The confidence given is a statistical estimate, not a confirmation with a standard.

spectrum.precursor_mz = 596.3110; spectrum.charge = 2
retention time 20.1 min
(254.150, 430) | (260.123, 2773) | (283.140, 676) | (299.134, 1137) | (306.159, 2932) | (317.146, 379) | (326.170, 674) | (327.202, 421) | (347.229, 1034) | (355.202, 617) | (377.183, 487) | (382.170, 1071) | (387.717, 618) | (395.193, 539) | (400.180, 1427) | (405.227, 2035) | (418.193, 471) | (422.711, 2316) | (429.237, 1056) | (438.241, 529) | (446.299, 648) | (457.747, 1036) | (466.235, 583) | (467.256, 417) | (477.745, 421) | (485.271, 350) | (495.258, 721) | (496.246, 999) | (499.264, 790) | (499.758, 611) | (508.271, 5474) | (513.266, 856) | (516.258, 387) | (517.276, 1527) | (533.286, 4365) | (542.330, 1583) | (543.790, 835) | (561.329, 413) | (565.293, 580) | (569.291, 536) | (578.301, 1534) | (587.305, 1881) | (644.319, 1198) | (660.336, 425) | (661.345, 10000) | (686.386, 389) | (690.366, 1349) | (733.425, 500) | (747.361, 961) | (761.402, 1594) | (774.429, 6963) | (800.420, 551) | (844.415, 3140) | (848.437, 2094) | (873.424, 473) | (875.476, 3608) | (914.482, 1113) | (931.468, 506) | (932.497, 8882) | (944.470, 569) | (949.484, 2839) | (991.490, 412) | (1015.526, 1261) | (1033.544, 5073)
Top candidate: SATGTLQQVMR
Probability correct: 99%
Runners-up: none in contention
Mods: none; Monoisotopic mass: 1190.6078 Da; Error: -0.3 ppm; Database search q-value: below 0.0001; Species: Myxococcus xanthus; Neutral mass: 1190.607 Da; Order not shown by the fragments: S1-A2, M10-R11
Annotated peaks: 661.35 = y5 | 932.50 = y8 | 774.43 = y6 | 508.27 = y9-H2O++ | 1033.54 = y9 | 533.29 = y4 | 875.48 = y7 | 306.16 = y2 | 260.12 = b3 | 405.23 = y3 | 587.31 = parent-H2O++ | 517.28 = y9++ | 400.18 = b5-H2O | 1015.53 = y9-H2O | 644.32 = y5-NH3 | 299.13 = b4-H2O | 914.48 = y8-H2O | 429.24 = y7-H2O++ | 457.75 = y8-H2O++ | 513.27 = b6-H2O | 543.79 = y10-H2O++ | 387.72 = y6++ | 438.24 = y7++ | 418.19 = b5 | 516.26 = y4-NH3 | 317.15 = b4

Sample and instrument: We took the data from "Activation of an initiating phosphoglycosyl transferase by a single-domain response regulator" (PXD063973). Origin (species): Myxococcus xanthus DK 1622. Conditions of this sample: strain: DK1622 background; material: cells. Peptides were produced with trypsin as the protease. Run on Orbitrap Exploris 480, fragmented with HCD.